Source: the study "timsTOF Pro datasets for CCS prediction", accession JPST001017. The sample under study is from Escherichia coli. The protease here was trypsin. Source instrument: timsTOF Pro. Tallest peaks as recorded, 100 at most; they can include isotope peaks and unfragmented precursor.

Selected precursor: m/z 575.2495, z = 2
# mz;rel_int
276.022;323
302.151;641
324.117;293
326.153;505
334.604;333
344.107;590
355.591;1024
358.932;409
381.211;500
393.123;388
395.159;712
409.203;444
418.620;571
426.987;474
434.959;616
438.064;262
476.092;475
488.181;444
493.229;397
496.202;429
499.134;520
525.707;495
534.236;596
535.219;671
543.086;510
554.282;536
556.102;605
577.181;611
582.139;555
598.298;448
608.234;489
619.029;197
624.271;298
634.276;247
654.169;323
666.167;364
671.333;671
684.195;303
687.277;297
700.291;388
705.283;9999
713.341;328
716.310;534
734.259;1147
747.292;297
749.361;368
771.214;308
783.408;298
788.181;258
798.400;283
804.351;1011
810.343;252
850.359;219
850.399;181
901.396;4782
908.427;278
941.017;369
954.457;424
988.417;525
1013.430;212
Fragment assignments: 608.234 y5, 705.283 y6, 804.351 y7, 901.396 y8, 687.277 y6-H2O, 381.211 b4-CH4SO, 810.343 b8-CH4SO
Possible sequences:
* M(+15.99)TPVPDC(+57.02)GEK (prob. 90%)
Molecular formula: C46H76N12O18S2 | Calculated monoisotopic mass: 1148.4842 Da | Error: +0.2 ppm | Share of listed intensity explained: 42% | Bond coverage: 4 of 9 | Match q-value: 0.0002 | Protein match: Uncharacterized oxidoreductase YghA (yghA, P0AG85) | Order not fixed by the main ion series: M1-T2, D6-K10